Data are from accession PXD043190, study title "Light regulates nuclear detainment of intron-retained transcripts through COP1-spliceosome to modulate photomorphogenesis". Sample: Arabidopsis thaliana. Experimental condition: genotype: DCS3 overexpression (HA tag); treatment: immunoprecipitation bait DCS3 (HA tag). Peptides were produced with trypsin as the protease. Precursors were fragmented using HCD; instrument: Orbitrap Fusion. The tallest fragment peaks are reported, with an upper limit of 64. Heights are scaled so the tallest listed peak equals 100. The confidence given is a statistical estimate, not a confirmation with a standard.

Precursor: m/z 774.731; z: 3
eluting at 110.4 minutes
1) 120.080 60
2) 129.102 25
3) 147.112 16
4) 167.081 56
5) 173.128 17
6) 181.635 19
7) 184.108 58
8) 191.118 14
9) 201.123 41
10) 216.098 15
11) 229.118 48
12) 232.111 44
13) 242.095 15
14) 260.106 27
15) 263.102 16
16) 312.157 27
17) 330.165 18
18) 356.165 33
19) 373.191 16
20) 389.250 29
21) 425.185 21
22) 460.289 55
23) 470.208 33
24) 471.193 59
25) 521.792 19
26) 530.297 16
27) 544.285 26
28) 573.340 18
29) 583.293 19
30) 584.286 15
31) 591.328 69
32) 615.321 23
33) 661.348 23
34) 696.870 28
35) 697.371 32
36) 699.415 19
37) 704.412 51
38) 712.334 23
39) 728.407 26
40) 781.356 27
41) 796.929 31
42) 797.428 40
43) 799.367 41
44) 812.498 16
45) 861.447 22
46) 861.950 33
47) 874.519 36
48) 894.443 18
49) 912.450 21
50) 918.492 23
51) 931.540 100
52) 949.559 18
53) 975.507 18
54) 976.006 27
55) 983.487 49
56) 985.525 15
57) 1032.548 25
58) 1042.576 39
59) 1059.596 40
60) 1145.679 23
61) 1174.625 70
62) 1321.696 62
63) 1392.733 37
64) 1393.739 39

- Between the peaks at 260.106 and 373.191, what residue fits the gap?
  A difference of 113.085 is observed; it matches leucine or isoleucine (L/I), residue mass 113.084.

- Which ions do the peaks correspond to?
  m/z 931.540: y9
m/z 1174.625: y11
m/z 591.328: y5
m/z 1321.696: y12
m/z 120.080: immonium F
m/z 471.193: b4-NH3
m/z 460.289: y4
m/z 704.412: y6
m/z 983.487: b9-H2O
m/z 229.118: internal-LD
m/z 232.111: a2
m/z 201.123: internal-SL
m/z 799.367: b7-H2O
m/z 1059.596: y10
m/z 797.428: y15^2 13C
m/z 1393.739: y13 13C
m/z 1042.576: y10-NH3
m/z 1392.733: y13
m/z 874.519: y8
m/z 356.165: b3-NH3
m/z 470.208: b4-H2O
m/z 861.950: y16^2 13C
m/z 697.371: y13^2 13C
m/z 796.929: y15^2
m/z 389.250: y3
m/z 696.870: y13^2
m/z 312.157: internal-LES-H2O
m/z 976.006: y18^2 13C
m/z 260.106: b2
m/z 129.102: y1-H2O
m/z 661.348: y12^2
m/z 712.334: b6-H2O
m/z 861.447: y16^2
m/z 912.450: b8-H2O
m/z 521.792: y10-NH3^2
m/z 583.293: b5-H2O
m/z 975.507: y18^2
m/z 330.165: internal-LES
m/z 173.128: internal-SL-CO
m/z 147.112: y1
m/z 373.191: b3
m/z 263.102: internal-FD
m/z 242.095: b2-H2O

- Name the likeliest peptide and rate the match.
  {"QMLDLESLAFDQGGLLMANKK": 0.99}

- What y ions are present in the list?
  y1, y3, y4, y5, y6, y8, y9, y10, y11, y12, y13, y15, y16 and y18.

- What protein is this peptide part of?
  DExH-box ATP-dependent RNA helicase DExH12 (BRR2A, Q9SYP1), residues 432 to 452; the same sequence is also encoded elsewhere (other genes: 3).

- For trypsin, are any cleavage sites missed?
  1, namely after K20.

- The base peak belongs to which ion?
  At m/z 931.540: y9, corresponding to the last 9 residues (GGLLMANKK), charge 1+.